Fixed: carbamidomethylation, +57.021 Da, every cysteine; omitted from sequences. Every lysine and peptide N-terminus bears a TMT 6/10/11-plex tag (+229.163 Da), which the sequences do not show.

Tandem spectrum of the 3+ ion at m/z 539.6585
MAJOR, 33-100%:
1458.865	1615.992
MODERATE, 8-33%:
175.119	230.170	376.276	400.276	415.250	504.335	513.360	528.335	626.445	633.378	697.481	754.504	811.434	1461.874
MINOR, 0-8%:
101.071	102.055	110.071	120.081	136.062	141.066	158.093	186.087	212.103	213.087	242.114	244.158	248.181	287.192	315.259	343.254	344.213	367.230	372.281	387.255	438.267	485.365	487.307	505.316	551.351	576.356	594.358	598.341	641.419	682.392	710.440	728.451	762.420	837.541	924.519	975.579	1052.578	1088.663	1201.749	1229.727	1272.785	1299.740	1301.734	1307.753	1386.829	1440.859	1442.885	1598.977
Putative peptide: GIILAGTEEQK
Probability: 0.99
Formula: C66[13C]8H127N15[15N]2O22
Precursor error: -0.9 ppm
Share of listed intensity explained: 36%
Cleavages seen: 10 of 10
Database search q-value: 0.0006
Stretches of unproven order: none
Annotated peaks: 101.07 immonium Q | 102.06 immonium E | 230.17 tag ion | 244.16 y_2-NH3²⁺ | 287.19 b_1 | 372.28 a_2 | 376.28 y_1 | 400.28 b_2 | 485.37 a_3 | 487.31 y_2-NH3 | 504.34 y_2 | 513.36 b_3 | 626.45 b_4 | 633.38 y_3 | 697.48 b_5 | 754.50 b_6 | 762.42 y_4 | 837.54 b_7-H2O

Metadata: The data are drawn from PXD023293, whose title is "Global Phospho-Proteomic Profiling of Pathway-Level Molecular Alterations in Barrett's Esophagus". Origin (species): Homo sapiens. Conditions of this sample: material: esophageal biopsy; multiplexed: Barrett's esophagus, paired adjacent normal and non-Barrett's control biopsies. Proteolysis was carried out with trypsin. The data come from Q Exactive HF-X. Fragment m/z values are singly charged equivalents where a charge could be assigned, and as recorded otherwise.